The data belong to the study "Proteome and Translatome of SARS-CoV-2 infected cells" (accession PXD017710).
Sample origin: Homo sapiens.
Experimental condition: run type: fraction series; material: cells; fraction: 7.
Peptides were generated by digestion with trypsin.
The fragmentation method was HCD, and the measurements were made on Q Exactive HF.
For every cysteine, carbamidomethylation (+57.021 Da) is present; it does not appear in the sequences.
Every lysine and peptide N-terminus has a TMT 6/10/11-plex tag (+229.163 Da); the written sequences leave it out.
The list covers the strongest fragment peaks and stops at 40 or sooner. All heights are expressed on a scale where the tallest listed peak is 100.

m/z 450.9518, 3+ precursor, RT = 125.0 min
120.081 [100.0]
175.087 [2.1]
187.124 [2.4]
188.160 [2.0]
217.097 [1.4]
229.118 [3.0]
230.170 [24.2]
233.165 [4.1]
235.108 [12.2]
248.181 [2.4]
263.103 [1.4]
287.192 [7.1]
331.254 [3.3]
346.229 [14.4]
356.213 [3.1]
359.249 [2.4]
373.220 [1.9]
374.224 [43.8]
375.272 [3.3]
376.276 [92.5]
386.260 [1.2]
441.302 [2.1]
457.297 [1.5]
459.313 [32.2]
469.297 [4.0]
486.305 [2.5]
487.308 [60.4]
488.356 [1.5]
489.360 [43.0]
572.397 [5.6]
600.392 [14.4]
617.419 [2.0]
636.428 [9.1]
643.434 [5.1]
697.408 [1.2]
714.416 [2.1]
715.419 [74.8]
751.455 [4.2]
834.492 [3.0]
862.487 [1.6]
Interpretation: GSLLDFLK
P(correct): 99%
Modifications: only the fixed ones
Chemical formula: C58[13C]8H109N11[15N]2O16
Mass error: +0.8 ppm
Bond coverage: 7 of 7
Labelled peaks:
  120.081 imm. F
  229.118 internal LD
  230.170 cleaved tag
  235.108 internal DF-CO
  263.103 internal DF
  287.192 b1
  346.229 a2
  356.213 b2-H2O
  359.249 y1-NH3
  374.224 b2
  376.276 y1
  459.313 a3
  469.297 b3-H2O
  487.308 b3
  489.360 y2
  572.397 a4
  600.392 b4
  636.428 y3
  697.408 b5-H2O
  715.419 b5
  751.455 y4
  834.492 a6
  862.487 b6